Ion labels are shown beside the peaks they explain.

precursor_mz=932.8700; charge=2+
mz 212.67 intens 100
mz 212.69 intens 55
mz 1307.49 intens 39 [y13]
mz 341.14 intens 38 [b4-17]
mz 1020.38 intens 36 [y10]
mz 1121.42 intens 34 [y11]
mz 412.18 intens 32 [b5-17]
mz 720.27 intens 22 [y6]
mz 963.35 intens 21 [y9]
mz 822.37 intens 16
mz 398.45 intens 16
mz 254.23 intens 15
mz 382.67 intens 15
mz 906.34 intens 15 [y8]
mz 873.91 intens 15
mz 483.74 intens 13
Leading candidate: QASAAEGETGGADDDGEER
Certainty: 90%
PTMs: none | Theoretical neutral mass: 1863.7355 Da | Cleavages seen: 6 of 18 | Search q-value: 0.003 | Species: Chlamydomonas reinhardtii | Order taken from the database: Q1-E6, G7-E8, A12-D13, D14-R19

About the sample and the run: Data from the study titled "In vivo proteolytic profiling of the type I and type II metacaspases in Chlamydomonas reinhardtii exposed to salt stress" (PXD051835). This one is from Chlamydomonas reinhardtii. Recorded for this sample: material: cells; extract: N-terminal peptides enriched by strong cation exchange; mix: wild type (light label) and metacaspase mutant (heavy label). Proteins were digested with trypsin. Acquisition details: instrument Q Exactive HF, fragmentation HCD.